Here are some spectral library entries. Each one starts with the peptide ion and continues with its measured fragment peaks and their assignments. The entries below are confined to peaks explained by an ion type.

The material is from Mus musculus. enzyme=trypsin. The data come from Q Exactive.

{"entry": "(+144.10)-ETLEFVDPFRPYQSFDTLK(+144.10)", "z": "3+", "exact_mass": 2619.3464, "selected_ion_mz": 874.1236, "ms2": [[120.081, 83.5, "imm. F"], [136.076, 10.3, "imm. Y"], [145.109, 48.6, "tag ion"], [187.144, 12.8, "int TL-CO"], [215.139, 10.5, "int TL"], [246.156, 23.3, "a1"], [274.152, 35.8, "b1"], [291.214, 100.0, "y1"], [375.199, 35.1, "b2"], [389.181, 12.4, "int PYQ"], [401.230, 18.9, "int PFR"], [404.299, 35.2, "y2"], [460.290, 14.6, "a3"], [488.285, 29.0, "b3"], [505.346, 34.8, "y3"], [617.327, 53.0, "b4"], [620.374, 12.5, "y4"], [764.393, 23.5, "b5"], [821.939, 77.1, "y12 2+"], [978.490, 16.8, "b7"], [1242.643, 12.5, "y9"]]}
Confidence in the match: confident, 99%

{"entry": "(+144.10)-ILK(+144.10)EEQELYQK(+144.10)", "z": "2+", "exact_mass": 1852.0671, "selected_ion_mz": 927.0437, "ms2": [[136.076, 19.6, "imm. Y"], [145.108, 73.8, "tag ion"], [258.108, 8.4, "int EQ"], [258.193, 21.0, "b1"], [291.214, 100.0, "y1"], [371.277, 8.2, "b2"], [401.263, 20.0, "y2-H2O"], [402.246, 50.7, "y2-NH3"], [419.273, 30.8, "y2"], [515.312, 11.4, "b6 2+"], [579.835, 20.9, "b7 2+"], [582.336, 38.6, "y3"], [615.480, 12.7, "a3"], [636.377, 6.0, "b8 2+"], [643.476, 28.4, "b3"], [695.421, 18.6, "y4"], [741.906, 6.9, "y9 2+"], [744.522, 9.6, "a4"], [772.518, 32.4, "b4"], [824.463, 9.3, "y5"], [873.561, 8.7, "a5"], [901.562, 28.1, "b5"], [952.521, 10.1, "y6"], [1001.625, 7.9, "a6"], [1029.619, 28.4, "b6"], [1081.566, 5.9, "y7"], [1130.661, 10.3, "a7"], [1158.660, 41.0, "b7"], [1271.745, 10.3, "b8"]]}
Confidence in the match: confident, 99%

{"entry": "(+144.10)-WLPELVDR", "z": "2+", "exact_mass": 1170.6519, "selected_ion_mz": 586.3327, "ms2": [[145.108, 59.6, "tag ion"], [158.092, 9.8, "y1-NH3"], [159.092, 9.9, "imm. W"], [175.119, 81.8, "y1"], [273.119, 6.7, "y2-NH3"], [303.195, 6.1, "a1"], [331.188, 38.8, "b1"], [340.186, 22.9, "int LPE"], [439.256, 7.0, "int PELV"], [444.268, 7.0, "b2"], [502.298, 24.9, "y4"], [631.343, 6.8, "y5"], [670.366, 8.4, "b4"], [711.367, 10.0, "y6-NH3"], [728.394, 100.0, "y6"], [841.478, 41.0, "y7"]]}
Confidence in the match: confident, 99%

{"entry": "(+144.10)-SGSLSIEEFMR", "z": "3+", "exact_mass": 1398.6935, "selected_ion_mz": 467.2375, "ms2": [[102.055, 18.0, "imm. E"], [104.053, 8.6, "imm. M"], [120.081, 63.6, "imm. F"], [145.108, 17.5, "tag ion"], [158.092, 15.7, "y1-NH3"], [175.119, 49.7, "y1"], [232.140, 8.7, "b1"], [259.093, 17.5, "int EE"], [289.132, 15.4, "y2-NH3"], [306.159, 19.8, "y2"], [348.201, 11.9, "a3"], [358.184, 29.5, "b3-H2O"], [376.195, 42.0, "b3"], [436.201, 12.4, "y3-NH3"], [453.227, 37.5, "y3"], [461.284, 19.3, "a4"], [471.268, 21.1, "b4-H2O"], [489.278, 30.7, "b4"], [548.317, 7.2, "a5"], [558.301, 100.0, "b5-H2O"], [564.261, 10.6, "y4-H2O"], [576.312, 42.6, "b5"], [582.270, 45.9, "y4"], [693.304, 16.5, "y5-H2O"], [711.313, 74.7, "y5"]]}
Confidence in the match: confident, 99%

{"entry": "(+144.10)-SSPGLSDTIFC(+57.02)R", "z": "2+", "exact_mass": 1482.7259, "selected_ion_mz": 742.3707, "ms2": [[120.081, 28.8, "imm. F"], [145.108, 100.0, "tag ion"], [158.092, 19.5, "y1-NH3"], [175.119, 79.8, "y1"], [204.146, 16.4, "a1"], [232.140, 40.1, "b1"], [318.123, 19.9, "y2-NH3"], [319.174, 22.1, "b2"], [355.197, 16.0, "int SPGL"], [465.192, 21.2, "y3-NH3"], [473.249, 16.5, "b4"], [696.351, 89.6, "y5"], [898.416, 18.5, "y7"], [1068.515, 29.5, "y9"], [1165.564, 49.8, "y10"], [1252.595, 29.0, "y11"]]}
Confidence in the match: confident, 99%

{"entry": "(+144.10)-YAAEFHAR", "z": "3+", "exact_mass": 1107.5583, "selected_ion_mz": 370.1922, "ms2": [[102.055, 18.1, "imm. E"], [110.071, 100.0, "imm. H"], [112.087, 8.3, "imm. R-NH3"], [120.081, 88.1, "imm. F"], [136.076, 43.2, "imm. Y"], [145.108, 55.9, "tag ion"], [158.092, 25.5, "y1-NH3"], [175.119, 95.6, "y1"], [192.111, 28.2, "y3 2+"], [229.130, 9.6, "y2-NH3"], [246.156, 55.7, "y2"], [280.178, 9.5, "a1"], [308.173, 21.5, "b1"], [366.188, 8.4, "y3-NH3"], [379.210, 24.1, "b2"], [383.214, 27.5, "y3"], [422.251, 9.6, "a3"], [450.247, 28.6, "b3"], [530.284, 9.9, "y4"], [579.290, 9.3, "b4"]]}
Confidence in the match: confident, 99%